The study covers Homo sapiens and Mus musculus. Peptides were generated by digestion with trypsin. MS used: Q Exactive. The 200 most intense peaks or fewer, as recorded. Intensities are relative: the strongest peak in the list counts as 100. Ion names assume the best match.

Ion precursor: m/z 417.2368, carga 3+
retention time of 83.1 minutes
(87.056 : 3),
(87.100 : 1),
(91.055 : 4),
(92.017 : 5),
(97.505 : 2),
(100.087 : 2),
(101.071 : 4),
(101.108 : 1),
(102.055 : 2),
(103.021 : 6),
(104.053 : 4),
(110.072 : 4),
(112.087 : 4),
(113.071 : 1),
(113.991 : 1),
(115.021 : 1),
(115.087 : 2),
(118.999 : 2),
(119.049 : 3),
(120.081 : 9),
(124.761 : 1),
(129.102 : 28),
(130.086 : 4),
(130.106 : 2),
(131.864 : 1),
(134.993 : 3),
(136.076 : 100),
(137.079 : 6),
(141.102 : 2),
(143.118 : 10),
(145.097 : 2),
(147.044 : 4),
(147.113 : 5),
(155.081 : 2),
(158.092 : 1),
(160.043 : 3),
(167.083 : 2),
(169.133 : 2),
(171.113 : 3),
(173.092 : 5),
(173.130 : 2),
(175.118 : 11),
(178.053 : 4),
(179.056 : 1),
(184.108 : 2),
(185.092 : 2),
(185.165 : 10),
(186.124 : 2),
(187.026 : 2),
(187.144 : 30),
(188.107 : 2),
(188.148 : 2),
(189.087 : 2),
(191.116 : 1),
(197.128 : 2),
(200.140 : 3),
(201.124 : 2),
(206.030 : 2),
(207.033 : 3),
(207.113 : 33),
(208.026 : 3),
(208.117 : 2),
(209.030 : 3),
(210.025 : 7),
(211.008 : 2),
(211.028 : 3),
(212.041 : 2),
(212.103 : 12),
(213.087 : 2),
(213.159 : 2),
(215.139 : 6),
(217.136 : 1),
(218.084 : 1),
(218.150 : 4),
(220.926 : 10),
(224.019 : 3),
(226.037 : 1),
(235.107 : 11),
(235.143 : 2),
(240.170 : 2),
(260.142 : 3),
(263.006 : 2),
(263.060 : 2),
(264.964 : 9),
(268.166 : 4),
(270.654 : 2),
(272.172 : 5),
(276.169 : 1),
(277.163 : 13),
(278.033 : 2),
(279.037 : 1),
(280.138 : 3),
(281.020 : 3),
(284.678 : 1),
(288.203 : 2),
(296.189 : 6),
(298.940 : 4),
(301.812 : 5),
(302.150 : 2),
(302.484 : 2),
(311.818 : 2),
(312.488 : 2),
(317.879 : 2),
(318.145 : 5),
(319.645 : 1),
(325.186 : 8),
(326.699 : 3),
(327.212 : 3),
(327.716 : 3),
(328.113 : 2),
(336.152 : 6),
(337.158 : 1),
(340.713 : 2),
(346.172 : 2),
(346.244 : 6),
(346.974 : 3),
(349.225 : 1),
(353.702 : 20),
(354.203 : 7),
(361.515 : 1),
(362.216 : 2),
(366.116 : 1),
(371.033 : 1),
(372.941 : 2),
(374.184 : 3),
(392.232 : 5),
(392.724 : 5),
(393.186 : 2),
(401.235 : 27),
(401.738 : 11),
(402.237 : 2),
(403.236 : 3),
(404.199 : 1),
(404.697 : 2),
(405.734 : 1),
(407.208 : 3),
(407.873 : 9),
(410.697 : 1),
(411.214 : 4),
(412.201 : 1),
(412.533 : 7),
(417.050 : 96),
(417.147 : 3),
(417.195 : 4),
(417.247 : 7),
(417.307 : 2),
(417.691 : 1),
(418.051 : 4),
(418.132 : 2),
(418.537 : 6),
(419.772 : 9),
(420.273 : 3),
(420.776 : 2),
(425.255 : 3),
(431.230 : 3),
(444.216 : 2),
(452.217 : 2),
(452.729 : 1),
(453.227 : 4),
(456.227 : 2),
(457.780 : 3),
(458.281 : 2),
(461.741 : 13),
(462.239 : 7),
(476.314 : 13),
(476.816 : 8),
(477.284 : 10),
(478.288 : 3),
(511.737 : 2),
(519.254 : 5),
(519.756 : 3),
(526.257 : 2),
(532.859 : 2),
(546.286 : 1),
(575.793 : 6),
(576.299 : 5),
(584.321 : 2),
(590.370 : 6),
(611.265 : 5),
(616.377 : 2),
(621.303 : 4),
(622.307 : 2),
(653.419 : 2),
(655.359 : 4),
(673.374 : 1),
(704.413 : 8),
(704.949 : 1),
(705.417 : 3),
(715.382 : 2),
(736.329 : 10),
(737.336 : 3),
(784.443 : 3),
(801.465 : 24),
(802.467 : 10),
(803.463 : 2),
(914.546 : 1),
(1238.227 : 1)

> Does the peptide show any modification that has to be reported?
No modification to report.

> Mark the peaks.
{"147.113": "y1 +K", "218.150": "y2 +A", "346.244": "y3 +K", "477.284": "y4 +M", "590.370": "y5 +I", "704.413": "y6 +N", "801.465": "y7 +P", "401.235": "y7 2+", "914.546": "y8 +L", "457.780": "y8 2+", "235.107": "b2 +YA", "336.152": "b3 +T", "129.102": "y1-H2O", "130.086": "y1-NH3", "200.140": "y2-H2O", "201.124": "y2-NH3", "784.443": "y7-NH3", "392.724": "y7-NH3 2+", "318.145": "b3-H2O", "431.230": "b4-H2O", "207.113": "a2", "325.186": "LPN internal", "456.227": "PNIM internal", "584.321": "PNIMK internal", "655.359": "PNIMKA internal", "87.056": "imm. N", "101.108": "imm. K", "104.053": "imm. M", "136.076": "imm. Y", "130.106": "y1-H2O 13C", "137.079": "imm. Y 13C", "208.117": "a2 13C", "337.158": "b3 13C", "401.738": "y7 2+ 13C", "402.237": "y7 2+ 13C2", "458.281": "y8 2+ 13C", "478.288": "y4 13C", "705.417": "y6 13C", "802.467": "y7 13C", "803.463": "y7 13C2"}

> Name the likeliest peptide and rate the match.
- YATLPNIMKAK (almost certain, 99%)

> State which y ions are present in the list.
y1, y2, y3, y4, y5, y6, y7 and y8.